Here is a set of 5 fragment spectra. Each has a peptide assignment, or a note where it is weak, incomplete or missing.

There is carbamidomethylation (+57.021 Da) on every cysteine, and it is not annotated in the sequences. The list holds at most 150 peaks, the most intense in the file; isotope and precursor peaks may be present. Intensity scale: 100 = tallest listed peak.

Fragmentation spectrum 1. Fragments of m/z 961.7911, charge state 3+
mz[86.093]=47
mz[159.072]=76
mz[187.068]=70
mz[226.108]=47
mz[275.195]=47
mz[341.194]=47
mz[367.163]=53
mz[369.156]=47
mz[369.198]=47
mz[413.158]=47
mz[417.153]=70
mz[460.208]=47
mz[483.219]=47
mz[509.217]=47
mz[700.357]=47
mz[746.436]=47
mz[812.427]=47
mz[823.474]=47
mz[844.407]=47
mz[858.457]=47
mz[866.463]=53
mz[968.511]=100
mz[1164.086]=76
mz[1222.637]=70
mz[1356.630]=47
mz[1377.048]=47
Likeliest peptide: no peptide assigned
Measured neutral mass: 2882.351 Da

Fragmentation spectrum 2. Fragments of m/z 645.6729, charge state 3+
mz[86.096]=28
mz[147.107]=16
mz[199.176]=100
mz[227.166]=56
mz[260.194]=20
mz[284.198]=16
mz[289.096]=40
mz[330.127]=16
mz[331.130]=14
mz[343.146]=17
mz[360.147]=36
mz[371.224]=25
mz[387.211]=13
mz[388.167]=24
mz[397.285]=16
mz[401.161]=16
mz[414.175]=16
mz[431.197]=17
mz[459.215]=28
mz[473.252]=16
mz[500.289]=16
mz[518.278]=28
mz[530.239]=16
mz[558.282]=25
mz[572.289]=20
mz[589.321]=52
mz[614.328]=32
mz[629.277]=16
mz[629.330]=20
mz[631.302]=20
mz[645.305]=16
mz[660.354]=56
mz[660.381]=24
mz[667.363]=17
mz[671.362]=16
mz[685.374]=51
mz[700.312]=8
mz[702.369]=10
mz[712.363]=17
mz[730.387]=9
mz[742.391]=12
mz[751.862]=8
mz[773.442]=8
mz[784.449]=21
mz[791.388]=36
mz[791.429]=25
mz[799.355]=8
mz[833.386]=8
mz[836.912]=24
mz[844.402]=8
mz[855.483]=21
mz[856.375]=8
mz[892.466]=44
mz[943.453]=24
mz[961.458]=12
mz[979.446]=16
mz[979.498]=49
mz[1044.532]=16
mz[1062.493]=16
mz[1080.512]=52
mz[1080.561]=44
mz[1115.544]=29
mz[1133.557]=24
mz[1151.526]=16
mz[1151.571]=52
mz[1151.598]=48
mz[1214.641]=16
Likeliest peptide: unidentified
Measured neutral mass: 1933.997 Da

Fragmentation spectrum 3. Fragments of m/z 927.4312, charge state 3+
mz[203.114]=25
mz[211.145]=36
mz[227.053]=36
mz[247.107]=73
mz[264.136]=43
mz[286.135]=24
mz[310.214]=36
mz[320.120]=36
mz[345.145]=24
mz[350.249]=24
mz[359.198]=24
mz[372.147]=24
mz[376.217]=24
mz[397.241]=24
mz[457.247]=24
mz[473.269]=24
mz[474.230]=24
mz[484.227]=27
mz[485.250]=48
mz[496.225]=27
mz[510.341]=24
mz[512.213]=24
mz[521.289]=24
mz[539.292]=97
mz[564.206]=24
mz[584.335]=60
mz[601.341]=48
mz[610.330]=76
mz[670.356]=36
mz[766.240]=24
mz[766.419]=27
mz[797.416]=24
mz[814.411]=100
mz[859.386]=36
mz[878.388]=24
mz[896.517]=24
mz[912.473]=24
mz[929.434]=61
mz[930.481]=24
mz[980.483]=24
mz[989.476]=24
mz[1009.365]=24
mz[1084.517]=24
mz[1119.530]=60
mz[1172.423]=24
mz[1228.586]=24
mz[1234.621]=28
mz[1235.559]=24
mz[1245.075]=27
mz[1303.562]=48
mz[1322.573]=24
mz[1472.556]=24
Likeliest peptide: unknown
Measured neutral mass: 2779.272 Da

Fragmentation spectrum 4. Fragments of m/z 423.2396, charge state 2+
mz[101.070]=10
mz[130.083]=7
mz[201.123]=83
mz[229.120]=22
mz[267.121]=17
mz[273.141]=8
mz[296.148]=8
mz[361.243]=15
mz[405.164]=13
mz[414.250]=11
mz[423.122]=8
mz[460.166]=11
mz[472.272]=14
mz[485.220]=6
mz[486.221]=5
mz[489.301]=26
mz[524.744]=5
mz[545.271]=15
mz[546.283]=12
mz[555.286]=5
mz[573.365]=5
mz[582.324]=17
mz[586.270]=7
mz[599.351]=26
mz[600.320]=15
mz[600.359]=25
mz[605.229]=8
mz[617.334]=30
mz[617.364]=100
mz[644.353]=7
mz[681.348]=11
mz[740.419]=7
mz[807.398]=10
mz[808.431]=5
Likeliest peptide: DIQQTIK
P(correct): 45%
Close rivals: none of these [55%]
Measured neutral mass: 844.465 Da
Fragment ions: 101.070 [immonium Q] | 201.123 [a2] | 229.120 [b2] | 361.243 [y3] | 472.272 [y4-NH3] | 489.301 [y4] | 599.351 [y5-H2O] | 617.364 [y5] | 681.348 [b6-H2O]

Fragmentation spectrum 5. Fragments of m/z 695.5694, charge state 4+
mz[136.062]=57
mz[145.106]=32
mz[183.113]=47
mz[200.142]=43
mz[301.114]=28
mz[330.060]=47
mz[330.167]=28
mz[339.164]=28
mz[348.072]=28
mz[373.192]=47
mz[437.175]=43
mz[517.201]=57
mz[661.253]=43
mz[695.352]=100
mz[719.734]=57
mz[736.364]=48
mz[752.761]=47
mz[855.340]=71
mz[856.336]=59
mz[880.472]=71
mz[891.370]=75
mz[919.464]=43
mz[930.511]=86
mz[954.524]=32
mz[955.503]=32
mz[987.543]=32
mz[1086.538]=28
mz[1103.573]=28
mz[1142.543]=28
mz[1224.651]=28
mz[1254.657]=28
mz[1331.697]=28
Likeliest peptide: no reliable match
Measured neutral mass: 2778.248 Da

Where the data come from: The material is from Escherichia coli. Enzyme: trypsin. The instrument was TripleTOF 5600.